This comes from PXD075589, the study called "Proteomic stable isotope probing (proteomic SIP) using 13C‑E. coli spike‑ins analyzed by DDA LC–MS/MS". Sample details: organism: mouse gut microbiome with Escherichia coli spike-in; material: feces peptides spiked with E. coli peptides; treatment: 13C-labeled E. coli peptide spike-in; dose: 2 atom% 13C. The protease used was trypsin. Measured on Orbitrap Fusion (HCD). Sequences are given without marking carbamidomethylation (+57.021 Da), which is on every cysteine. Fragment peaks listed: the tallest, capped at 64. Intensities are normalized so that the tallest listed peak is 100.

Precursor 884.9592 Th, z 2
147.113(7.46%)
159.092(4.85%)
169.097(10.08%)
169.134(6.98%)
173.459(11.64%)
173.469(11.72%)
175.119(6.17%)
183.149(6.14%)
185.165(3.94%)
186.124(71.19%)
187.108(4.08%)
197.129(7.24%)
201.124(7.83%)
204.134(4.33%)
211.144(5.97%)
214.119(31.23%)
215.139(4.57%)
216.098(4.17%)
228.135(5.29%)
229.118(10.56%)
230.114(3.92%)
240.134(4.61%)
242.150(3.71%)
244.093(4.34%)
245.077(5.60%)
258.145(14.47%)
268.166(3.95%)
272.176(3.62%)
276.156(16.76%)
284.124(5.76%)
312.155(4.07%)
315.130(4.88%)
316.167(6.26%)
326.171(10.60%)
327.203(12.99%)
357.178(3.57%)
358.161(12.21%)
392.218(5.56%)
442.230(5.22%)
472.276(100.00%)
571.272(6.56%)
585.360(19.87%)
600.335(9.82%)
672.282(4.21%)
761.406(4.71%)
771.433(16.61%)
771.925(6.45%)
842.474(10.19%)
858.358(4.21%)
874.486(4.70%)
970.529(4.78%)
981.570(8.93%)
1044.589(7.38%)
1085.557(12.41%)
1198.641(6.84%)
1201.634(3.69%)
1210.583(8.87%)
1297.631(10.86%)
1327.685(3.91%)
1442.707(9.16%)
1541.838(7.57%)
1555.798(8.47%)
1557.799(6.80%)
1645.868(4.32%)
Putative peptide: NVLDELDQAWLPVEK (0.99)
Mods: none | Elemental formula: C80H125N19O26 | Calculated mass: 1767.9043 Da | Error: -0.3 ppm | Share of listed intensity explained: 71% | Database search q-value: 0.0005 | Specificity: one end was not made by the enzyme
Matched peaks:
147.113(7.46%) <y_1>
159.092(4.85%) <immonium W>
169.097(10.08%) <?>
169.134(6.98%) <int. PV-CO>
173.459(11.64%) <?>
173.469(11.72%) <?>
175.119(6.17%) <?>
183.149(6.14%) <int. LP-CO>
185.165(3.94%) <?>
186.124(71.19%) <a_2>
187.108(4.08%) <?>
197.129(7.24%) <int. PV>
201.124(7.83%) <int. LD-CO>
204.134(4.33%) <?>
211.144(5.97%) <int. LP>
214.119(31.23%) <b_2>
215.139(4.57%) <?>
216.098(4.17%) <int. DQ-CO>
228.135(5.29%) <?>
229.118(10.56%) <int. LD>
230.114(3.92%) <?>
240.134(4.61%) <?>
242.150(3.71%) <?>
244.093(4.34%) <int. DQ>
245.077(5.60%) <int. DE>
258.145(14.47%) <y_2-H2O>
268.166(3.95%) <?>
272.176(3.62%) <?>
276.156(16.76%) <y_2>
284.124(5.76%) <?>
312.155(4.07%) <?>
315.130(4.88%) <int. DQA>
316.167(6.26%) <?>
326.171(10.60%) <int. PVE>
327.203(12.99%) <b_3>
357.178(3.57%) <int. LDQ>
358.161(12.21%) <int. LDE>
392.218(5.56%) <?>
442.230(5.22%) <b_4>
472.276(100.00%) <y_4>
571.272(6.56%) <b_5>
585.360(19.87%) <y_5>
600.335(9.82%) <?>
672.282(4.21%) <?>
761.406(4.71%) <?>
771.433(16.61%) <y_6>
771.925(6.45%) <?>
842.474(10.19%) <y_7>
858.358(4.21%) <?>
874.486(4.70%) <?>
970.529(4.78%) <y_8>
981.570(8.93%) <?>
1044.589(7.38%) <?>
1085.557(12.41%) <y_9>
1198.641(6.84%) <y_10>
1201.634(3.69%) <?>
1210.583(8.87%) <?>
1297.631(10.86%) <b_11>
1327.685(3.91%) <y_11>
1442.707(9.16%) <y_12>
1541.838(7.57%) <?>
1555.798(8.47%) <y_13>
1557.799(6.80%) <?>
1645.868(4.32%) <?>